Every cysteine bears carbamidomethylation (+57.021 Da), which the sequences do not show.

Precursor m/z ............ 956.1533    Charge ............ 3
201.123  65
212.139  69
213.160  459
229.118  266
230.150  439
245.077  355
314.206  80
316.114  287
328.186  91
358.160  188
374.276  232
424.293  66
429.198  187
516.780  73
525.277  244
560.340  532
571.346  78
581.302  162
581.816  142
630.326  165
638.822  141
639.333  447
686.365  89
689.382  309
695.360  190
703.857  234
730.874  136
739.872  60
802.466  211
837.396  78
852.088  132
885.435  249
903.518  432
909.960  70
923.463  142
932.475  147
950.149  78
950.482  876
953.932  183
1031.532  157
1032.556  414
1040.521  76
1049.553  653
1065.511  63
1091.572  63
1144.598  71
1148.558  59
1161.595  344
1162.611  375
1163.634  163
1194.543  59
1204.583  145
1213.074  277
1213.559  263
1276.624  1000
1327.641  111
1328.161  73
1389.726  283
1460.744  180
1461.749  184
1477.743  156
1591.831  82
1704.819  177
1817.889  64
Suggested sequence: VLTKEDTYVIDEAIDEETLEGEKVK (secure)
Theoretical neutral mass: 2865.4383 Da | Precursor mass error: -0.1 ppm | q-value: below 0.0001 | Protein: Cytosolic fatty-acid binding proteins domain-containing protein (TRIADDRAFT_64165, B3S4H2) | Observed mass: 2865.438 Da | Order not shown by the fragments: V1-L2, G21-E22, K23-K25
Fragment matches:
internal ID-CO	201.123
internal TK-H2O	212.139
b(2)	213.160
internal ID	229.118
internal TK	230.150
internal ED	245.077
b(3)	314.206
internal DEA	316.114
internal VID	328.186
internal IDE	358.160
y(3)	374.276
b(4)-H2O	424.293
internal IDEA	429.198
y(9)^2	516.780
b(9)^2	525.277
y(5)	560.340
b(5)	571.346
y(10)^2	581.302
b(10)^2	581.816
b(11)-H2O^2	630.326
y(11)^2	638.822
b(11)^2	639.333
b(6)	686.365
y(6)	689.382
y(12)^2	695.360
b(12)^2	703.857
y(13)^2	730.874
y(7)	802.466
y(23)^3	885.435
y(8)	903.518
b(8)-H2O	932.475
prec-H2O^3	950.149
b(8)	950.482
b(9)-H2O	1031.532
y(9)	1032.556
y(18)^2	1040.521
b(9)	1049.553
y(20)^2	1148.558
y(10)	1161.595
y(21)^2	1213.074
y(11)	1276.624
y(23)^2	1327.641
y(12)	1389.726
y(13)	1460.744
y(13) iso1	1461.749
b(13)	1477.743
y(15)	1704.819
y(16)	1817.889

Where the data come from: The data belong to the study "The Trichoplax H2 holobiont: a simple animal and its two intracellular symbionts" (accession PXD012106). The sample originates from Trichoplax sp. H2. Recorded for this sample: material: whole animals. The digest was prepared with trypsin. These are HCD spectra acquired on Q Exactive.